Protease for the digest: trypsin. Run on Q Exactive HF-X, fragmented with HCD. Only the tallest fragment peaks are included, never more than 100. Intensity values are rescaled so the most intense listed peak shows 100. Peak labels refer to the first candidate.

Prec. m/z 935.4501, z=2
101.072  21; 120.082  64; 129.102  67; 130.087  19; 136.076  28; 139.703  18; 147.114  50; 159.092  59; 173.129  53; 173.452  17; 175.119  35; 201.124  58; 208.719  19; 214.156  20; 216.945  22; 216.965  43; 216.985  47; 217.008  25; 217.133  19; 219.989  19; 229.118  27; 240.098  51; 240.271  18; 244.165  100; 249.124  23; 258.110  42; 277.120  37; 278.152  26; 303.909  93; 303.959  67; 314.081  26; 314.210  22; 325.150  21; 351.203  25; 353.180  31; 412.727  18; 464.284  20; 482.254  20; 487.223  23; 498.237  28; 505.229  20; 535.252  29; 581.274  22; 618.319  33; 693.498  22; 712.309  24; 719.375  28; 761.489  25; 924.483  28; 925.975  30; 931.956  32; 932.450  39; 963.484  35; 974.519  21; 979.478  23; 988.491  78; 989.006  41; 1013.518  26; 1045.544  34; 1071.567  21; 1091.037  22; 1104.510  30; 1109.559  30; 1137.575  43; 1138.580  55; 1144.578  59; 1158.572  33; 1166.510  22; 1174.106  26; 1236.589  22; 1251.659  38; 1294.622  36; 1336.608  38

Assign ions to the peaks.
147.114 → y1
498.237 → y4
924.483 → y8
1071.567 → y9
1158.572 → y10
240.098 → b2
353.180 → b3
581.274 → b5
712.309 → b6
129.102 → y1-H2O
130.087 → y1-NH3
101.072 → imm(Q)
120.082 → imm(F)
136.076 → imm(Y)

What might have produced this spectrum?
[-17.0265]-QQLNNMSFAEIIMGYK
Posterior probability: 0.99